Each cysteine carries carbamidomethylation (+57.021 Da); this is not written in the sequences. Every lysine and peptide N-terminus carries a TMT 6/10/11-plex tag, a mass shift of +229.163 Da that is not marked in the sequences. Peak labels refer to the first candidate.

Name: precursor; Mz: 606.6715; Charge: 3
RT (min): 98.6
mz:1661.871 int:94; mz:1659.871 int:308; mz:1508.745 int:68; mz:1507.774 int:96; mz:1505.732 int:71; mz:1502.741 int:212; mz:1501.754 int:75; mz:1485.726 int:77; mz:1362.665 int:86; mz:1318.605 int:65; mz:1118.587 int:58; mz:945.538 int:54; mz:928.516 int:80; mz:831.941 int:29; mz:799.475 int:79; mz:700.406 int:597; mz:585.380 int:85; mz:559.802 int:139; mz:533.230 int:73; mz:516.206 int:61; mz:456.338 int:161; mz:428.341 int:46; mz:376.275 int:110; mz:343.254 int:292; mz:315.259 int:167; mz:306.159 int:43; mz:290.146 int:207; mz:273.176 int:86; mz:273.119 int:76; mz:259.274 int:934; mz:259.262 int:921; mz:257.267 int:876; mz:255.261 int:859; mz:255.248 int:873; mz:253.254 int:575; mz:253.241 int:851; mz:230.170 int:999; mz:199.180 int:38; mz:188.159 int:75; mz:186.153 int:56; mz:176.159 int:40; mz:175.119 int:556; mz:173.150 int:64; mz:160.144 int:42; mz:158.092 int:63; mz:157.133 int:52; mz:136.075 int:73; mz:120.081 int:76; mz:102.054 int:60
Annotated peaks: 175.119 -> y1 | 290.146 -> y2 | 533.230 -> y4 | 559.802 -> y7²⁺ | 1362.665 -> y9 | 343.254 -> b1 | 456.338 -> b2 | 585.380 -> b3 | 700.406 -> b4 | 799.475 -> b5 | 928.516 -> b6 | 158.092 -> y1-NH3 | 273.119 -> y2-NH3 | 516.206 -> y4-NH3 | 315.259 -> a1 | 428.341 -> a2 | 102.054 -> immonium E | 230.170 -> cleaved tag
Proposed peptide: LIEDVEKNEDR
Confidence in the match: very strong, 99%
Monoisotopic mass: 1816.9936 Da
Share of listed intensity explained: 33%
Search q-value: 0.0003
Protein: Large ribosomal subunit protein mL45 (MGAL_10B071474, A0A8B6D5K8)
Position in protein: 175-185
Measured neutral mass: 1816.993 Da

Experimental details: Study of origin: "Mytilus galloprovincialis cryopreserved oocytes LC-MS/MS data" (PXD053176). The sample analysed here came from Mytilus galloprovincialis. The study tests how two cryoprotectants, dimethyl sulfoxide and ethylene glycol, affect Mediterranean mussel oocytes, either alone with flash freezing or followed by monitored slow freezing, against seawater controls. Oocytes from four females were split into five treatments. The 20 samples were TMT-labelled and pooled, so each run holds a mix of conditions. Recorded for this sample: material: oocytes; multiplexed conditions: seawater control, DMSO 1.5 M, ethylene glycol 1.5 M, each cryoprotectant with flash freezing or monitored slow freezing; fraction: 3. The peptides result from digestion with trypsin. The measurements were made on LTQ Orbitrap Elite.